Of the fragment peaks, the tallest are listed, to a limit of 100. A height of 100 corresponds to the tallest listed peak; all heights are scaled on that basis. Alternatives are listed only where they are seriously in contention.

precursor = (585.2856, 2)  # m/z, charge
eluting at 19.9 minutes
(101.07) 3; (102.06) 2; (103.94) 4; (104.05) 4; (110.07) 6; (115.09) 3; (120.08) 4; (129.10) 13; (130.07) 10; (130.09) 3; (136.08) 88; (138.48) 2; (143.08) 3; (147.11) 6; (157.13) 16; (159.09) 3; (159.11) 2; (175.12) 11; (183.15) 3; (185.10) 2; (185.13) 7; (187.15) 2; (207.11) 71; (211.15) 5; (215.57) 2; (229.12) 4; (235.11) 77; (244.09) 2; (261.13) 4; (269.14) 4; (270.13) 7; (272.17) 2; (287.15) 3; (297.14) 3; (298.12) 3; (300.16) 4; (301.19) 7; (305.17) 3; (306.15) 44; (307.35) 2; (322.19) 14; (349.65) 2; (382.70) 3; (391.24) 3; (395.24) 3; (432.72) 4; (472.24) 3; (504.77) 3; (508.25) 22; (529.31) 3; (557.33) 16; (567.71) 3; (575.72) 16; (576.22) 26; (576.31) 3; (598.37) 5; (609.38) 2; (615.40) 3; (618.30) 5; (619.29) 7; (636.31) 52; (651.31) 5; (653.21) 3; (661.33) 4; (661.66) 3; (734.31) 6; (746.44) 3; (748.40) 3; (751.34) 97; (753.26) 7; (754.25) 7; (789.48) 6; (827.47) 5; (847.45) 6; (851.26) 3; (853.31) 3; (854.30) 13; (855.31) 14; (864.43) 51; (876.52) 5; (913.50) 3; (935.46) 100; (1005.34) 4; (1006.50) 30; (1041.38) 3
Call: YAALDQGEFR
Estimated probability: 99%
Calculated mass: 1168.5513 Da
Mass error: +4.6 ppm
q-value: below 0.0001
From protein: Cell shape-determining protein MreC (DEACI_0059, A0A8S0XUH8)
Residues: 112-121
Precursor neutral mass: 1168.557 Da
Order not shown by the fragments: G7-E8
Labelled peaks:
101.07  imm(Q)
102.06  imm(E)
115.09  internal AA-CO
120.08  imm(F)
136.08  imm(Y)
143.08  internal AA
157.13  internal AL-CO
175.12  y1
185.13  internal AL
207.11  a2
229.12  internal LD
235.11  b2
244.09  internal DQ
300.16  internal ALD
305.17  y2-NH3
306.15  b3
322.19  y2
432.72  y7(2+)
508.25  y4
618.30  y5-H2O
619.29  y5-NH3
636.31  y5
734.31  y6-NH3
751.34  y6
864.43  y7
935.46  y8
1006.50  y9

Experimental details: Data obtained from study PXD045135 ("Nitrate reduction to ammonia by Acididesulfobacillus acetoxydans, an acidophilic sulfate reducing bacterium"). Source organism: Acididesulfobacillus acetoxydans. Sample details: strain: DSM 29876; material: cells; medium: anoxic basal medium with glycerol and yeast extract; time: mid-exponential phase; treatment: nitrate as electron acceptor (20 mM nitrate). The sample was digested using trypsin. Acquisition: HCD on Orbitrap Exploris 480.